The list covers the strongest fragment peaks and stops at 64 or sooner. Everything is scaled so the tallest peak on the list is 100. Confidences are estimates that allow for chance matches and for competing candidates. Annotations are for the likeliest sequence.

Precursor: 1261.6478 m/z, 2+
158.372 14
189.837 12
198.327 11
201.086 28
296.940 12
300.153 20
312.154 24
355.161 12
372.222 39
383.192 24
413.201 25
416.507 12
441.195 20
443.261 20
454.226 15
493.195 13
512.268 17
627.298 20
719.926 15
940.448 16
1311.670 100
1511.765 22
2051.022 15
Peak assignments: y4 (372.222) | y5 +A (443.261) | y13 (1311.670) | y20 (2051.022) | b2 +AE (201.086) | b3 +V (300.153) | b4-H2O (383.192) | b5-H2O (454.226) | internal PDV (312.154) | internal EAPG (355.161) | internal PDVE (441.195) | internal PDVEVS (627.298)
Best match: AEVTAPDVEVSLPSVE[+14.0157]VDVEAPGAK
Probability: 15%
Other possibilities: AEVTAPDVEVSLPSVEVDVE[+14.0157]APGAK (confidence 15%); AEVTAPDVEVSLPSVEVD[+14.0157]VEAPGAK (confidence 10%); another sequence or form (confidence 60%)
Observed mass: 2521.281 Da

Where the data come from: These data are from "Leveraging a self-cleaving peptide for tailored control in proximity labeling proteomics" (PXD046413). Origin (species): Homo sapiens. Experimental condition: material: cells; extract: streptavidin pull-down of biotinylated proteins. The digesting enzyme was trypsin. Acquisition was done on Q Exactive HF. Peaks come from MaxQuant's processed lists, in which most multiply charged fragments are given as 1+.